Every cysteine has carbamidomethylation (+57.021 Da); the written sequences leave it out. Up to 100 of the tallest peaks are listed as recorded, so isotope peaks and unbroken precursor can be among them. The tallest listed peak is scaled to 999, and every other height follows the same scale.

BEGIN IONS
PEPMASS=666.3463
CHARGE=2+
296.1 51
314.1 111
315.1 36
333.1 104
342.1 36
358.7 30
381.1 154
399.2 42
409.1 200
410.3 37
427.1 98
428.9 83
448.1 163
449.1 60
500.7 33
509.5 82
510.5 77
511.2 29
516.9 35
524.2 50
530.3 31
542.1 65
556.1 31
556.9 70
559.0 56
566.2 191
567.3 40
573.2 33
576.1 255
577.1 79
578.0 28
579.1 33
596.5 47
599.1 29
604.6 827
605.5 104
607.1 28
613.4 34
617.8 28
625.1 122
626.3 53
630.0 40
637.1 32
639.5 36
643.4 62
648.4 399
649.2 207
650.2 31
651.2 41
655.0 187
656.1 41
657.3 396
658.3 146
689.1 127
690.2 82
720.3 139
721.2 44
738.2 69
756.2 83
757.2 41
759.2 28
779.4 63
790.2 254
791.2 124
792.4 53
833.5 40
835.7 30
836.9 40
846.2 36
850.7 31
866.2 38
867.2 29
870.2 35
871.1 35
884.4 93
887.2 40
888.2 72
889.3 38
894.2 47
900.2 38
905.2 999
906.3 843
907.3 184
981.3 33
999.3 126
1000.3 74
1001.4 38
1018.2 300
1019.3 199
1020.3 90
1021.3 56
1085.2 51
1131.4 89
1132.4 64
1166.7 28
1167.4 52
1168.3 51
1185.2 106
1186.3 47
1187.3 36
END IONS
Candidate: EALIDTLQDWK, 0.99
Modifications: none | Formula: C60H94N14O20 | Calculated mass: 1330.6769 Da | Mass error: +0.9 ppm | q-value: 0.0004 | From protein: Haloacid dehalogenase-like hydrolase domain-containing protein (KP509_13G097400, A0A8T2TNR3) | Species: Ceratopteris richardii
Interpreted peaks: y7 = 905.2, precursor-H2O^2 = 657.3, y8 = 1018.2, y4 = 576.1, y6 = 790.2, b4-H2O = 409.1, y8 isotope = 1019.3, y9^2 = 566.2, y3 = 448.1, y5 = 689.1, b9 = 999.3, y6 isotope = 791.2, b6-H2O = 625.1, b3 = 314.1, y2 = 333.1, b4 = 427.1, b8 = 884.4, y9 = 1131.4, b7 = 756.2, y4 isotope = 577.1, y7-NH3 = 888.2, b7-H2O = 738.2, b5 = 542.1, y9 isotope = 1132.4, y3 isotope = 449.1, y4-NH3 = 559.0, b6-H2O isotope = 626.3, b10-H2O = 1167.4, b3-H2O = 296.1, b5-H2O = 524.2, b7 isotope = 757.2, y7-H2O = 887.2, y7-NH3 isotope = 889.3, b8-H2O = 866.2, b9-H2O = 981.3

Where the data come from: Taxonomy: Ceratopteris richardii. Digestion: trypsin. Instrument: Orbitrap Fusion. Fragment masses are of low resolution, good to about 0.5 m/z.